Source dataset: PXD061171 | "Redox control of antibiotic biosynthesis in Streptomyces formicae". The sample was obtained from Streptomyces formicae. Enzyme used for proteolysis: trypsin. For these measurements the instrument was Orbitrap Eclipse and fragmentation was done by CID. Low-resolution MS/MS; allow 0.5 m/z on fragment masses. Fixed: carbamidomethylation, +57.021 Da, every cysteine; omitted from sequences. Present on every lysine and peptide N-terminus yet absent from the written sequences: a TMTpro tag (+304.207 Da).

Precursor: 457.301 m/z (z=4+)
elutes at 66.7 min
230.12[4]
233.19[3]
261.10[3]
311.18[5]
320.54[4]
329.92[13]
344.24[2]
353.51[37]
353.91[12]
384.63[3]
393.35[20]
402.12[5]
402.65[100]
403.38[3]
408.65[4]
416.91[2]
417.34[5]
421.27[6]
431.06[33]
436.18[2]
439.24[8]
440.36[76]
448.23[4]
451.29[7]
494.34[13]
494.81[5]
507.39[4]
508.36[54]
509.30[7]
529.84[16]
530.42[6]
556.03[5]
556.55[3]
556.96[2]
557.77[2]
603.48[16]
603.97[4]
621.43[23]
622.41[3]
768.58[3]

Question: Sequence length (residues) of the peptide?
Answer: It has 8 residues.

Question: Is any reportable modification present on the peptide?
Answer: The answer is no.

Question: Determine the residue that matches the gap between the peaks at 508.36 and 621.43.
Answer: Spacing 113.07 -> leucine or isoleucine (L/I), residue mass 113.08.

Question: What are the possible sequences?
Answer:
#1 KLHAFIGK (very high)

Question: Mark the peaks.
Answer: 451.29 is y1; 508.36 is y2; 621.43 is y3; 768.58 is y4; 494.34 is b3++; 529.84 is b4++; 353.91 is b4+++; 402.65 is b5+++; 440.36 is b6+++; 603.48 is b5++ or y3-H2O; 509.30 is y2 isotope; 622.41 is y3 isotope